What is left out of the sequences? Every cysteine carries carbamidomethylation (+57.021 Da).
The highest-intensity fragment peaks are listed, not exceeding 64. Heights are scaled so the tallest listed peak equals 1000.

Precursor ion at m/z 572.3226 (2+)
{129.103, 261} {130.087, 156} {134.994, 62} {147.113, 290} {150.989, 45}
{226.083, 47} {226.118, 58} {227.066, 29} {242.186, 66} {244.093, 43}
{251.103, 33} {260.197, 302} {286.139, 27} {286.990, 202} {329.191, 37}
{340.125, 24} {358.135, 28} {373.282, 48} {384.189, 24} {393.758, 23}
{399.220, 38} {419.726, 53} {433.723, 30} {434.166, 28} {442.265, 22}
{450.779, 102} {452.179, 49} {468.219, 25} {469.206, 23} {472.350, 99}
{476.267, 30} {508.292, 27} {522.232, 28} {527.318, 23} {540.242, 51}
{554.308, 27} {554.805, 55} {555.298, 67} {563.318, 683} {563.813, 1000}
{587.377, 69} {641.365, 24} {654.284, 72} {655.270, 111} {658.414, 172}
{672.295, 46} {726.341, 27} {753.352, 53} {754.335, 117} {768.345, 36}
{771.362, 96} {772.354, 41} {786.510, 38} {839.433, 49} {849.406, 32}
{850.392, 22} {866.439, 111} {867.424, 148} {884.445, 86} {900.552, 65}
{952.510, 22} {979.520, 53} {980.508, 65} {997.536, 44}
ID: QDNKADVILK
Certainty: 0.99
Mods: none
Molecular formula: C49H86N14O17
Precursor mass error: +1.0 ppm
Explained peaks: 129.103: y_1-H2O, 130.087: y_1-NH3, 147.113: y_1, 226.083: b_2-H2O, 227.066: b_2-NH3, 242.186: y_2-H2O, 244.093: b_2, 260.197: y_2, 286.139: internal ADV, 340.125: b_3-H2O, 358.135: b_3, 373.282: y_3, 393.758: y_7++, 433.723: b_8-H2O++, 442.265: y_8-NH3++, 450.779: y_8++, 468.219: b_4-H2O, 469.206: b_4-NH3, 472.350: y_4, 508.292: y_9++, 540.242: b_5-NH3, 563.318: precursor-H2O++, 563.813: precursor-NH3++, 587.377: y_5, 654.284: b_6-H2O, 655.270: b_6-NH3, 658.414: y_6, 672.295: b_6, 753.352: b_7-H2O, 754.335: b_7-NH3, 771.362: b_7, 786.510: y_7, 866.439: b_8-H2O, 867.424: b_8-NH3, 884.445: b_8, 900.552: y_8, 979.520: b_9-H2O, 980.508: b_9-NH3, 997.536: b_9

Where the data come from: The sample comes from Homo sapiens. The method of fragmentation was HCD.